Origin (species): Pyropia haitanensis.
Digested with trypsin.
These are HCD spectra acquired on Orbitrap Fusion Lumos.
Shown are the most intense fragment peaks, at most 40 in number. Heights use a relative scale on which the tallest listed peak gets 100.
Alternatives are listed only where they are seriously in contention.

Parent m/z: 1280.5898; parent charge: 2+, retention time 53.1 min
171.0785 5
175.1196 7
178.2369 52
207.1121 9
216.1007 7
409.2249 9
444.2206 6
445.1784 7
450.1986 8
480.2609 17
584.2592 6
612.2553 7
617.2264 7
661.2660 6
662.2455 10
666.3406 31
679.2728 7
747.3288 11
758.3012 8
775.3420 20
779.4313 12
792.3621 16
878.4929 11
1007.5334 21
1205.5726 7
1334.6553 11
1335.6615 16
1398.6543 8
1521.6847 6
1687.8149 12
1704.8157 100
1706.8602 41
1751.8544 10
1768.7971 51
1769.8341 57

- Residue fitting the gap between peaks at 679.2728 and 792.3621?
  Measured gap 113.0893 versus residue mass 113.0841: a match to leucine or isoleucine (L/I).

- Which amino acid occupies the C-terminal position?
  R, arginine.

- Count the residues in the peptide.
  Number of residues: 22.

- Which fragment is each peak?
  * 175.1196 = y1
* 207.1121 = a2
* 409.2249 = y3
* 450.1986 = b4
* 480.2609 = y4
* 661.2660 = b6-H2O
* 662.2455 = b6-NH3
* 666.3406 = y5
* 679.2728 = b6
* 775.3420 = b7-NH3
* 779.4313 = y6
* 792.3621 = b7
* 878.4929 = y7
* 1007.5334 = y8
* 1334.6553 = y11-CH4SO
* 1335.6615 = y11-CH4SO isotope
* 1398.6543 = y11
* 1768.7971 = y15

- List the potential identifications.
  AYNTDNLPSSVEM[+15.9949]DEVIWAAYR
Probability: 99%
Close rivals: none

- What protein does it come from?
  Phycobilisome rod-core linker polypeptide (cpcG, M9PRA9), residues 31 to 52.

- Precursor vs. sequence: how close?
  That is an error of +2.5 ppm, since the calculated m/z is 1280.5867.

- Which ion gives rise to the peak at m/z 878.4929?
  The signal at m/z 878.4929 corresponds to y7, namely the last 7 residues (VIWAAYR), charge 1+.

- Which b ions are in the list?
  b4, b6 and b7.